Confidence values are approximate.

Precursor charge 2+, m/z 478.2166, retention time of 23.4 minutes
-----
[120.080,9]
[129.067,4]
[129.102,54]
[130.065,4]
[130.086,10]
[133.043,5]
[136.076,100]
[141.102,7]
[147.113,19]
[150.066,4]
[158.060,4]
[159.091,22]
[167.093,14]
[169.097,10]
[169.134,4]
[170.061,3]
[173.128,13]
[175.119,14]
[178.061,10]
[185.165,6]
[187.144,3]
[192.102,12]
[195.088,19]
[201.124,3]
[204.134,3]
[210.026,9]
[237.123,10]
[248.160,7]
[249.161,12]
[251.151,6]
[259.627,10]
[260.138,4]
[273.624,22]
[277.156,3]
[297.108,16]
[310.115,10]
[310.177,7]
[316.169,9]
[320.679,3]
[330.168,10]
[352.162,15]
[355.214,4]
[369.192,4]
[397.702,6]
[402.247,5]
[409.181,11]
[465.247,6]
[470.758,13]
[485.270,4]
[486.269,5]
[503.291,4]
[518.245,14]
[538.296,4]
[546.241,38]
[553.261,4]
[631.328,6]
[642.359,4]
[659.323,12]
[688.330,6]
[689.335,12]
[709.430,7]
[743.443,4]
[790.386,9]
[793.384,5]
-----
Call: GHDVHLYD
Probability correct: 90%
Molecular formula: C42H58N12O14
Calculated mass: 954.4195 Da
Matched intensity: 42%
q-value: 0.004
Neutral mass: 954.419 Da
Order not fixed by the main ion series: G1-H2, Y7-D8
What each peak is: Imm-Y at 136.076 | b5 at 546.241 | b5^2 at 273.624 | b2 at 195.088 | y2 at 297.108 | int. HDV at 352.162 | a2 at 167.093 | a5 at 518.245 | b6 at 659.323 | b4 at 409.181 | b3 at 310.115 | b6^2 at 330.168 | a6 at 631.328 | int. DVHL at 465.247

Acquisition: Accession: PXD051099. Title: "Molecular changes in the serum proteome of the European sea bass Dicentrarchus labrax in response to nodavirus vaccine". The sample material stems from Dicentrarchus labrax. Recorded for this sample: material: blood serum. The digesting enzyme was trypsin. Which instrument? Orbitrap Exploris 480.